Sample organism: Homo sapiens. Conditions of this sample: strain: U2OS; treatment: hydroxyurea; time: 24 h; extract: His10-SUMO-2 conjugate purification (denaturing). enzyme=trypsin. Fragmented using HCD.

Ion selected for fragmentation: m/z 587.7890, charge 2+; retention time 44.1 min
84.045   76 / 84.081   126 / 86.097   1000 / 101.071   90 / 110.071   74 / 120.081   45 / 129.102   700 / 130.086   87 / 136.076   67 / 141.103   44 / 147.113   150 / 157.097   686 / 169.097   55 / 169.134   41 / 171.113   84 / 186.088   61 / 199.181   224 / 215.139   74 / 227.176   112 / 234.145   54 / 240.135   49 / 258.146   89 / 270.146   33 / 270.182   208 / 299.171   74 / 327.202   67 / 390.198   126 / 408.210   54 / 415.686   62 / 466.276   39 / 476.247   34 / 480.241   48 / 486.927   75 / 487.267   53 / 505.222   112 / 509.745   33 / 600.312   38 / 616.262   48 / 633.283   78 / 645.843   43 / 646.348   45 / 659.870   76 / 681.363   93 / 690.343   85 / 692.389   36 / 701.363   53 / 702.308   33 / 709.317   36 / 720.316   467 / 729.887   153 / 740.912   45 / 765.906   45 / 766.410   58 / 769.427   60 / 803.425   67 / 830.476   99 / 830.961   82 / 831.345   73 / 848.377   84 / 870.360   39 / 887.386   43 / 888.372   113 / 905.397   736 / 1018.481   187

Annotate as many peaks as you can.
L/I immonium (86.097), y8 (905.397), a1 (129.102), b1 (157.097), y6 (720.316), b2 (270.182), y9 (1018.481), y1 (147.113), y3 (390.198), K-NH3 immonium (84.081), y8-NH3 (888.372), y4 (505.222), Q immonium (101.071), y2-H2O (258.146), y1-NH3 (130.086), int. LG (171.113), y7 (848.377), y5 (633.283), E-H2O immonium (84.045), int. LGQ (299.171), y7-NH3 (831.345), b3 (327.202), y7-H2O++ (415.686), int. GQ (186.088), y5-NH3 (616.262), y8-H2O (887.386), y6-H2O (702.308), y9++ (509.745)

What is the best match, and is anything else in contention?
[+43.0058]-LLGQSQDNEK
Est. probability: 99%

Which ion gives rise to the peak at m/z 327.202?
m/z 327.202 is b3: the first 3 residues (LLG), charge 1+.

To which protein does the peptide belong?
Nuclear factor related to kappa-B-binding protein (NFRKB, Q6P4R8), residues 460 to 469.